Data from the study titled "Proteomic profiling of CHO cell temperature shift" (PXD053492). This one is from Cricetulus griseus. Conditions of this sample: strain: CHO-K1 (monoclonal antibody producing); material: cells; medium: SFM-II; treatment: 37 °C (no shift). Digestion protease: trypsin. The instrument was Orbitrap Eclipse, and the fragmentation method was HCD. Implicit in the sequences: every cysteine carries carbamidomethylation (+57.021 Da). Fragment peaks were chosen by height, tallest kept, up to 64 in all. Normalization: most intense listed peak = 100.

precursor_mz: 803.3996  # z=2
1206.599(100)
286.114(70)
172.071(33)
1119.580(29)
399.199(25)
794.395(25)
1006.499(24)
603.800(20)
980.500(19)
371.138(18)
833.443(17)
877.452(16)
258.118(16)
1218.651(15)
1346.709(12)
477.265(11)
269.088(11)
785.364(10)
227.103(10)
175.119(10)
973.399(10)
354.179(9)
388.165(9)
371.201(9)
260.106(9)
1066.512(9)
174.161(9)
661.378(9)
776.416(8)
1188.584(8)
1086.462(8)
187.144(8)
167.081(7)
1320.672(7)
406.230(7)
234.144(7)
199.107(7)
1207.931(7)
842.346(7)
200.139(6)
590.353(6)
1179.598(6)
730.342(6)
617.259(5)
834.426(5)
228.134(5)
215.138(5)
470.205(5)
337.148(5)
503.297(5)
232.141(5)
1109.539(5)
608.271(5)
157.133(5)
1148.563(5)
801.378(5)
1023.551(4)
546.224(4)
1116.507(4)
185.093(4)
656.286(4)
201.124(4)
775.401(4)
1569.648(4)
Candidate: QMQVLETCIATVGR (prob. 90%)
Mods: only the fixed ones | Matched intensity: 25% | Backbone bonds with an ion: 9 of 13 | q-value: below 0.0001 | Residues whose order the peaks leave open: Q1-M2, C8-I9, A10-V12
Interpreted peaks: 175.119 y1; 232.141 y2; 260.106 b2; 371.138 b3-NH3; 388.165 b3; 470.205 b4-NH3; 503.297 y5; 776.416 y7; 794.395 precursor-H2O²⁺; 877.452 y8; 1006.499 y9; 1119.580 y10; 1218.651 y11; 1346.709 y12
Likely interfering peptide: NGNLPEFGDAIATASK, charge 2, m/z 802.90; its peaks: 172.071 b2; 234.144 y2; 286.114 b3; 399.199 b4; 406.230 y4; 477.265 y5; 590.353 y6; 980.500 y10; 1206.599 y12